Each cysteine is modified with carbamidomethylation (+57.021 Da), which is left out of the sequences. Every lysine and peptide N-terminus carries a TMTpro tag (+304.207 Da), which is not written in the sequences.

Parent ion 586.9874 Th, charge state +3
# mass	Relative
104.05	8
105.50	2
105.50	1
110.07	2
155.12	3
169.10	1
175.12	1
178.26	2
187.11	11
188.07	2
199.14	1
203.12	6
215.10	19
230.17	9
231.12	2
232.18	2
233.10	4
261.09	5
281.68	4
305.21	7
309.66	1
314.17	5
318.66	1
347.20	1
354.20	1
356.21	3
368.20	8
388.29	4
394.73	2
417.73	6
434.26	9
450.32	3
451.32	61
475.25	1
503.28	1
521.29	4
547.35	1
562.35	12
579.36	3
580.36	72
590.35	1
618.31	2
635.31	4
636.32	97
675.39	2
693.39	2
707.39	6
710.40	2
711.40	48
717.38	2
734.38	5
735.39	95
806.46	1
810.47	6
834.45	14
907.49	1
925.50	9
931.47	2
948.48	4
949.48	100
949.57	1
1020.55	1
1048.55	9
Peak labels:
| m/z | ion |
|---|---|
| 104.05 | imm(M) |
| 187.11 | internal-DV-CO |
| 199.14 | internal-VV |
| 203.12 | internal-VM-CO |
| 215.10 | internal-DV |
| 231.12 | internal-VM |
| 233.10 | internal-ME-CO |
| 261.09 | internal-ME |
| 281.68 | y2-H2O++ |
| 305.21 | intact tag |
| 314.17 | internal-DVV |
| 347.20 | y3-H2O++ |
| 356.21 | y3++ |
| 434.26 | b1+ |
| 451.32 | y1+ |
| 503.28 | b2-H2O+ |
| 521.29 | b2+ |
| 562.35 | y2-H2O+ |
| 580.36 | y2+ |
| 618.31 | b3-H2O+ |
| 636.32 | b3+ |
| 693.39 | y3-H2O+ |
| 707.39 | a4+ |
| 711.40 | y3+ |
| 717.38 | b4-H2O+ |
| 735.39 | b4+ |
| 806.46 | a5+ |
| 810.47 | y4+ |
| 834.45 | b5+ |
| 907.49 | y5-H2O+ |
| 925.50 | y5+ |
| 931.47 | b6-H2O+ |
| 949.48 | b6+ |
| 1020.55 | a7+ |
| 1048.55 | b7+ |
Best hit: ESDVVDVMEK
Confidence: near certain
Modifications: only the fixed ones
Calculated mass: 1757.9366 Da
Precursor mass error: +2.1 ppm
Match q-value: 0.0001
Protein match: Sorbin and SH3 domain-containing protein 2 (Sorbs2, Q3UTJ2)
Position in protein: 1144-1153
Order not fixed by the main ion series: none

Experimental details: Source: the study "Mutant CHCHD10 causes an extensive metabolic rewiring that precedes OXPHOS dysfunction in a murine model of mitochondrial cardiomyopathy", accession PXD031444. The sample material stems from Mus musculus. Recorded for this sample: material: heart. For digestion, trypsin was used. The spectra come from Orbitrap Fusion Lumos, and fragmentation was by HCD.